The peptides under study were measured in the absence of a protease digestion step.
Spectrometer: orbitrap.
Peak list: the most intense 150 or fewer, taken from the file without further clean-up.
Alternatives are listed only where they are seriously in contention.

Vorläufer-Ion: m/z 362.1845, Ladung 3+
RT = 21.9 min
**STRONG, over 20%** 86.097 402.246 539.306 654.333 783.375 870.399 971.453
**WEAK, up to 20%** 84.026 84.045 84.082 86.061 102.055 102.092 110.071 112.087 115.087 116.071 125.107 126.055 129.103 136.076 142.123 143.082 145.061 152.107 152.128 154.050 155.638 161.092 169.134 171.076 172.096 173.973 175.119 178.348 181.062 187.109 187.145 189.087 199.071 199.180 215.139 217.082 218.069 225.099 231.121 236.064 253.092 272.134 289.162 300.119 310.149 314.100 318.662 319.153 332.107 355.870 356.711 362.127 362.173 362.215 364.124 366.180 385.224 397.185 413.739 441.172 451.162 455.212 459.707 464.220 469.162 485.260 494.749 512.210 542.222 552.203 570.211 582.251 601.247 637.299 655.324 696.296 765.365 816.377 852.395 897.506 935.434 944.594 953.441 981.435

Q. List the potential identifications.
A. LTSEDHINR, 99%

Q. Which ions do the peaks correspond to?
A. 84.045 (imm E-18); 86.097 (imm L/I); 102.055 (imm E); 110.071 (imm H); 112.087 (imm R-17); 161.092 (internal-TS-28); 171.076 (internal-TS-18); 175.119 (y1); 187.145 (a2); 189.087 (internal-TS); 199.071 (internal-SE-18); 215.139 (b2); 217.082 (internal-SE); 225.099 (internal-DH-28); 253.092 (internal-DH); 272.134 (y2-17); 289.162 (y2); 314.100 (internal-SED-18); 318.662 (y5-18^2); 319.153 (y5-17^2); 332.107 (internal-SED); 366.180 (internal-DHI); 385.224 (y3-17); 402.246 (y3); 539.306 (y4); 637.299 (y5-17); 654.333 (y5); 765.365 (y6-18); 783.375 (y6); 852.395 (y7-18); 870.399 (y7); 953.441 (y8-18); 971.453 (y8)